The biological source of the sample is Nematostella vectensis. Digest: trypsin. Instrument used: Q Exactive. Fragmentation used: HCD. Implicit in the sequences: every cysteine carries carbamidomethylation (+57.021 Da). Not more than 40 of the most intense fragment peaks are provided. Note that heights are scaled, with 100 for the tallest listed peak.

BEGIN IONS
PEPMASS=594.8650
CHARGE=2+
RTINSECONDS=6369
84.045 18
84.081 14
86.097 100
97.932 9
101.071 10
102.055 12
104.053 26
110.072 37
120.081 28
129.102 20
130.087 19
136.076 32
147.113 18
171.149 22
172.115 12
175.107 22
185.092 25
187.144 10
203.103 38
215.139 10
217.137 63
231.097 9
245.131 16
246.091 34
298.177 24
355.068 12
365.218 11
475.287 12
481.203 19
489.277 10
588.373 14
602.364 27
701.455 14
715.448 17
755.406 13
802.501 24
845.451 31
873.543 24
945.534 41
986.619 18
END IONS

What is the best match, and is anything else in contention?
TTLATLLAASVK, 99%

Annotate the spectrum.
86.097 imm L/I, 203.103 b2, 185.092 b2-H2O, 298.177 b3-H2O, 873.543 y9, 802.501 y8, 175.107 a2, 129.102 y1-H2O, 130.087 y1-NH3, 986.619 y10, 147.113 y1, 588.373 y6, 701.455 y7, 84.081 imm K-NH3, 475.287 y5
Further peaks fit a co-eluting peptide: MITEIITNVR, charge 2, m/z 595.34; its peaks: 245.131 b2, 489.277 y4, 602.364 y5, 715.448 y6, 945.534 y8